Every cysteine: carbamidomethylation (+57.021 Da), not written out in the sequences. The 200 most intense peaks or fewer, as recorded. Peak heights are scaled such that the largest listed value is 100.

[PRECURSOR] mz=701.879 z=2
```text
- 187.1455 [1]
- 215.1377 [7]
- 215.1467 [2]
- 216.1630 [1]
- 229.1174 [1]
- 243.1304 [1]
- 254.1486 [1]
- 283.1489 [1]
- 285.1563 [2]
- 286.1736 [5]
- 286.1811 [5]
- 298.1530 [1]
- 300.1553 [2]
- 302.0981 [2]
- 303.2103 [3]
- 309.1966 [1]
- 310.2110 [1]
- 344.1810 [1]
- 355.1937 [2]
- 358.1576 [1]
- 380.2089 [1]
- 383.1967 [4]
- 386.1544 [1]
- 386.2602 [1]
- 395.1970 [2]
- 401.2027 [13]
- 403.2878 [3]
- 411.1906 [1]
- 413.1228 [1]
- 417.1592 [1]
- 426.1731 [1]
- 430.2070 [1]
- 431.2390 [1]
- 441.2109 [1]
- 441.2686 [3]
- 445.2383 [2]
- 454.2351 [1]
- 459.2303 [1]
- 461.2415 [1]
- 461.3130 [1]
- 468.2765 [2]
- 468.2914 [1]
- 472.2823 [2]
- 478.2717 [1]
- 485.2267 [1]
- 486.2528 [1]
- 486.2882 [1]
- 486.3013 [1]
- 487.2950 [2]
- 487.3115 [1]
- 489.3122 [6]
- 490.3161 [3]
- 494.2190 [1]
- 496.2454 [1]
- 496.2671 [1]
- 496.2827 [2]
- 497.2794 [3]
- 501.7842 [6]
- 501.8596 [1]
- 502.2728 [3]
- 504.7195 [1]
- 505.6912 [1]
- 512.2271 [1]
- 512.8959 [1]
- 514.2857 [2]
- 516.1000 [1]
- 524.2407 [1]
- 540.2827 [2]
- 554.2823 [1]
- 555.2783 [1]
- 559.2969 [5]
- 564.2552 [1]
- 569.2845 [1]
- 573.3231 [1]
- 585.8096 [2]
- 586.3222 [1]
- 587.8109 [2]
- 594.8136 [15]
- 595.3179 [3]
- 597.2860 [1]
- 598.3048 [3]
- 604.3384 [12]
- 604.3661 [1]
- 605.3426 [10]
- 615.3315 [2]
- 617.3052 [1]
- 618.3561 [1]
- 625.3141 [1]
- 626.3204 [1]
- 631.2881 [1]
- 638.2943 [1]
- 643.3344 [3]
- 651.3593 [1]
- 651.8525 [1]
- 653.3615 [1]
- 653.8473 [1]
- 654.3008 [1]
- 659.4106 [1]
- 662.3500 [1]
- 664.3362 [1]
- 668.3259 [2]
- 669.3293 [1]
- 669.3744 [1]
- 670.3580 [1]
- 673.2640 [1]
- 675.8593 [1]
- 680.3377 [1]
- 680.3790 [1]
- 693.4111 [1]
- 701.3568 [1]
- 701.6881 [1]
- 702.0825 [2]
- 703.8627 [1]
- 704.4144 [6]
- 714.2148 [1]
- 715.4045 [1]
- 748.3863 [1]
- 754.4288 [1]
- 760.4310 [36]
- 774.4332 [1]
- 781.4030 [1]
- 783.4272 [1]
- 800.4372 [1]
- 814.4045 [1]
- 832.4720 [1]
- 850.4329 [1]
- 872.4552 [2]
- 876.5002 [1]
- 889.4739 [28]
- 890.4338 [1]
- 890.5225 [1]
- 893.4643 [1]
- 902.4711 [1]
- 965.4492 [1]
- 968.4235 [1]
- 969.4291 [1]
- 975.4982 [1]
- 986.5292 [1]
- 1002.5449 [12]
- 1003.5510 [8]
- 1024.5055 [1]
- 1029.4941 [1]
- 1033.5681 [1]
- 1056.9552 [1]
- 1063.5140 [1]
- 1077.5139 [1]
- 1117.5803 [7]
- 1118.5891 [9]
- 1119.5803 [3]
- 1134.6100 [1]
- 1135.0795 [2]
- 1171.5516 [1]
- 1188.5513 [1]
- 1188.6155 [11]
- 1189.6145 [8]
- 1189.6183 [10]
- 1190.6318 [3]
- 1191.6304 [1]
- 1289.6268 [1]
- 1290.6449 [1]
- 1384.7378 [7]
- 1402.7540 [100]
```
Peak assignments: {"187.15": "a2", "215.14": "b2", "229.12": "int DL", "286.17": "b3", "286.18": "y2-NH3", "300.16": "int IAD", "303.21": "y2", "358.16": "int DLE", "383.20": "b4-H2O", "401.20": "b4", "445.24": "y8^2", "472.28": "y4-NH3", "486.29": "a5", "489.31": "y4", "490.32": "y4 13C", "496.28": "b5-H2O", "501.78": "y9^2", "514.29": "b5", "559.30": "y10^2", "585.81": "y11-H2O^2", "586.32": "y5-H2O", "594.81": "y11^2", "595.32": "y11^2 13C", "604.34": "y5", "615.33": "a6", "625.31": "b6-H2O", "626.32": "b6-H2O 13C", "643.33": "b6", "651.36": "y12^2", "760.43": "y7", "781.40": "b8-H2O", "872.46": "y8-NH3", "889.47": "y8", "1002.54": "y9", "1003.55": "y9 13C", "1117.58": "y10", "1118.59": "y10 13C", "1188.62": "y11", "1189.61": "y11 13C", "1189.62": "y11 13C", "1190.63": "y11 13C2", "1191.63": "y11 13C3", "1402.75": "parent"}
Putative IDs: {"TIADLEGVDSVKR": "99%"}
Mods: none
Formula: C59H103N17O22
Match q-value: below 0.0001
Order taken from the database: G7-V8, S10-V11, K12-R13

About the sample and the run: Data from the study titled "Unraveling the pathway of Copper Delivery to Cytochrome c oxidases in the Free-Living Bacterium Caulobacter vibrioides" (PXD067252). Taxon: Caulobacter vibrioides NA1000. Experimental condition: strain: NA1000; material: whole cells. The protein sample was treated with trypsin for digestion. The data come from timsTOF Pro.